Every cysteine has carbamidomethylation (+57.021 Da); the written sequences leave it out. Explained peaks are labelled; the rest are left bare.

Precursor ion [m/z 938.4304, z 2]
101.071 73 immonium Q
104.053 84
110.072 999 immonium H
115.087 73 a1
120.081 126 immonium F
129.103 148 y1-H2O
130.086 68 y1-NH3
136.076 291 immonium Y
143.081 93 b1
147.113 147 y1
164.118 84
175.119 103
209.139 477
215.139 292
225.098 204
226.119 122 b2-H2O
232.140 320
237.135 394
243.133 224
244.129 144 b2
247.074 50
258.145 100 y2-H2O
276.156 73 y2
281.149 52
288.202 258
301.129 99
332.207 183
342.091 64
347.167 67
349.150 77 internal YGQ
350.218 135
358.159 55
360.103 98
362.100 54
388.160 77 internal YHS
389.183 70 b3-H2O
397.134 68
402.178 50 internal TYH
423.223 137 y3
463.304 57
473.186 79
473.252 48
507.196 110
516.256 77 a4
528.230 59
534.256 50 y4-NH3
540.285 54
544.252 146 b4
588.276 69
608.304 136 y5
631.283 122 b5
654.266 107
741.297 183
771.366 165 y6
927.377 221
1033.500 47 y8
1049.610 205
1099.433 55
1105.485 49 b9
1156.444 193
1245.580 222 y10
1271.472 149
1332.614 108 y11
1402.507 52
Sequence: [Carbamyl]-VTYHSPDYVYGQFEK, 0.85; else none of these, 0.15
Chemical formula: C87H118N20O27
Calculated monoisotopic mass: 1874.8475 Da
Mass error: -0.7 ppm
Cleavages seen: 10 of 14
Order not shown by the fragments: Y3-H4, P6-D7, Y8-V9, G11-Q12

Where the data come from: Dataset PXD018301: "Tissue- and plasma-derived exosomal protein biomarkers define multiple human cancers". The study's record names Homo sapiens and Mus musculus. Conditions of this sample: strain: Pan02 (pancreatic cancer cell line); material: exosomes from cell culture supernatant; extract: sequential ultracentrifugation, tryptic digest. Protein digestion was performed with trypsin. The fragmentation method was HCD.